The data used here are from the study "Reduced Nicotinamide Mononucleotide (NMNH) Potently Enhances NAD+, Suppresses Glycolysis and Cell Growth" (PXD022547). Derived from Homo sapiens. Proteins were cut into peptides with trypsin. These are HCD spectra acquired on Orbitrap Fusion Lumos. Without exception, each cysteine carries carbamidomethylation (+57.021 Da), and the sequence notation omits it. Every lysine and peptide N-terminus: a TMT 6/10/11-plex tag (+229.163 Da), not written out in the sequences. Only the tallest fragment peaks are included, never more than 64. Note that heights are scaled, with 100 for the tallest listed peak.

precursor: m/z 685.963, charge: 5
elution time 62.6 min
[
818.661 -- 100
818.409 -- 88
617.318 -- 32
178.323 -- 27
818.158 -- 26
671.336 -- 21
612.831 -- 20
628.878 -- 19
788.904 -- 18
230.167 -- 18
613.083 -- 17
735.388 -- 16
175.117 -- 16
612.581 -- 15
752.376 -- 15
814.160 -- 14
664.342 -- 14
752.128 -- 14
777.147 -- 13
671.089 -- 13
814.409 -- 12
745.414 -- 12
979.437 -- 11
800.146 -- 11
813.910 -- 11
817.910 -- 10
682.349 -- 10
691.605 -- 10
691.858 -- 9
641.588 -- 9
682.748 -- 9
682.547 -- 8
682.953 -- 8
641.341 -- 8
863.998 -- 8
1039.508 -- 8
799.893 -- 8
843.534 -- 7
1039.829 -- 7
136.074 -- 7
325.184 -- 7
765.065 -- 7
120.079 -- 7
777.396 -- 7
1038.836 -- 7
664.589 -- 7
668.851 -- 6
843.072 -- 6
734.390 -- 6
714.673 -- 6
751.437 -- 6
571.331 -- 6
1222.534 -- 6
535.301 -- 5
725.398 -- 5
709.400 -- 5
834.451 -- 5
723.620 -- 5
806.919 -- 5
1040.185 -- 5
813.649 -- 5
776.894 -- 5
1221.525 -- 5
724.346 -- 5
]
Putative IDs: {"FASEAEDKIREDCCPGKPLNVFR": 0.90}
Elemental formula: C141[13C]12H244N37[15N]3O44S2 | Intensity explained: 24% | Species: Homo sapiens | Observed mass: 3424.779 Da | Stretches of unproven order: F1-S3, E6-D7, R10-D12, P15-F22
Peaks accounted for:
mz,ion
175.12,y1 +R
628.88,y9^2
788.90,y11^2 +CC
535.30,b3 +FAS
664.34,b4 +E
735.39,b5 +A
979.44,b7 +ED
668.85,b8^2 +K
725.40,b9^2 +I
617.32,b12^3 +RED
682.35,parent-H2O^5
682.55,parent-NH3^5
120.08,F immonium
230.17,tag ion
682.75,parent-NH3^5 iso1
682.95,parent-NH3^5 iso2